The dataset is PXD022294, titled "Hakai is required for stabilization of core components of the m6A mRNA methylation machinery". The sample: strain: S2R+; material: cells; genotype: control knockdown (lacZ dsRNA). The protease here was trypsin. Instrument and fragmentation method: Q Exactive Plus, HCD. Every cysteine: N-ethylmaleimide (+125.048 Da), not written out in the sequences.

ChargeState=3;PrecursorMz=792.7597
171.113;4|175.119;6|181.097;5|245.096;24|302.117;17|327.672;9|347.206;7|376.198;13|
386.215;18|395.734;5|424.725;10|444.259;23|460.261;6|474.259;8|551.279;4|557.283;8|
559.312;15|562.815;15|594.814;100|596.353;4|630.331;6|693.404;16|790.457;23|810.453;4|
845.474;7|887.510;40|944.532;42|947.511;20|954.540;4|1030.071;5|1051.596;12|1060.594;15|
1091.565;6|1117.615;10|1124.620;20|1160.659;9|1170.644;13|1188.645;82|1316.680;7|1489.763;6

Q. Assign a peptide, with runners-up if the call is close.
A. HPPPAGPPPVIGAPM[Oxidation]GPPPPLPNR
Probability correct: 99%

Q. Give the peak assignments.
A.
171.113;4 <int(IG)>|175.119;6 <y1>|181.097;5 <none>|245.096;24 <int(PM[Oxidation])>|302.117;17 <int(PM[Oxidation]G)>|327.672;9 <b7++>|347.206;7 <y6++>|376.198;13 <b8++>|
386.215;18 <y3>|395.734;5 <y7++>|424.725;10 <b9++>|444.259;23 <y8++>|460.261;6 <none>|474.259;8 <b10++>|551.279;4 <none>|557.283;8 <b6>|
559.312;15 <b12++>|562.815;15 <y11-CH4SO++>|594.814;100 <y11++>|596.353;4 <y5>|630.331;6 <y12++>|693.404;16 <y6>|790.457;23 <y7>|810.453;4 <none>|
845.474;7 <none>|887.510;40 <y8>|944.532;42 <y9>|947.511;20 <b10>|954.540;4 <none>|1030.071;5 <none>|1051.596;12 <none>|1060.594;15 <b11>|
1091.565;6 <y10>|1117.615;10 <b12>|1124.620;20 <y11-CH4SO>|1160.659;9 <a13>|1170.644;13 <b13-H2O>|1188.645;82 <b13>|1316.680;7 <y13>|1489.763;6 <b16>

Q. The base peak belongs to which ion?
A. m/z 594.814 represents y11++, namely the last 11 residues (PMGPPPPLPNR), charge 2+.

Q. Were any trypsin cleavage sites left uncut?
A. No, none.

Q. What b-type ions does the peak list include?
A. b6, b7, b8, b9, b10, b11, b12, b13 and b16.

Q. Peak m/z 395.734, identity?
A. At m/z 395.734: y7++, corresponding to the last 7 residues (PPPLPNR), charge 2+.